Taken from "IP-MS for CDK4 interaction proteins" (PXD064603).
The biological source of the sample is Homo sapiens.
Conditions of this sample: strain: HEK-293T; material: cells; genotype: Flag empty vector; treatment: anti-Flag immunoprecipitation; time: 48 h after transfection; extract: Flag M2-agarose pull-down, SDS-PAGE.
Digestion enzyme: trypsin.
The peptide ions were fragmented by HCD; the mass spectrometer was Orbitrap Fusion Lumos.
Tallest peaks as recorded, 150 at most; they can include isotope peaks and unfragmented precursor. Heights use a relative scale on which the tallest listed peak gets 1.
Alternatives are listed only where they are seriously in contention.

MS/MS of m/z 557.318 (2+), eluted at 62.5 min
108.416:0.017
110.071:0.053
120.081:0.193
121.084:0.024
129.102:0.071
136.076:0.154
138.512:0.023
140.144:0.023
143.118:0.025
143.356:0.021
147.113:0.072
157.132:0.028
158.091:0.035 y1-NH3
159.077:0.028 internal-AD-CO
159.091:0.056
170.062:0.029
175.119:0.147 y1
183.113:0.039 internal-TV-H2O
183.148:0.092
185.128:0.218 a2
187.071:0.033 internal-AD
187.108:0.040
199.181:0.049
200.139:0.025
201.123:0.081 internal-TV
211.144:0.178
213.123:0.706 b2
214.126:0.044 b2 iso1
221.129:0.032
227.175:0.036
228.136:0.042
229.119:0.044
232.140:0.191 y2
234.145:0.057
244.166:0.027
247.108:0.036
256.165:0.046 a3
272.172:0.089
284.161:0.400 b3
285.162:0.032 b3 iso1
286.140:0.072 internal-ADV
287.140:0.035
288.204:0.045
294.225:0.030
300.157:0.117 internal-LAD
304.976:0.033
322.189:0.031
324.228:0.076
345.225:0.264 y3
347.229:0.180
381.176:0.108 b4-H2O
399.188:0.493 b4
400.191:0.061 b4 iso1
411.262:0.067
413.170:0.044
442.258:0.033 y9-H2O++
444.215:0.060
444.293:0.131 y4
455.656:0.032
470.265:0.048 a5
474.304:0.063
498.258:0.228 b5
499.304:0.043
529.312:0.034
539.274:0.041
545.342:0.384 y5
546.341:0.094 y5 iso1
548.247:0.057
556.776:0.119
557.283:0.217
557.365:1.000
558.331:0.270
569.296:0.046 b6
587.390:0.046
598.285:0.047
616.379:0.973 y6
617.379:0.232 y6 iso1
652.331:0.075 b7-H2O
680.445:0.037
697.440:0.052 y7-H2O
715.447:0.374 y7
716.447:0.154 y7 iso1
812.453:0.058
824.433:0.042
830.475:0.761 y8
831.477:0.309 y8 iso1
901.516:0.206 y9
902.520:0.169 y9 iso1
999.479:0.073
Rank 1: (fo)-ALADVATVLGR
Reliability: 90%
Mods: formylation on the N-terminus; Formula: C48H84N14O16; Calculated mass: 1112.6190 Da; Intensity explained: 63%; Organism: Homo sapiens; Precursor neutral mass: 1112.621 Da; Order not shown by the fragments: A1-L2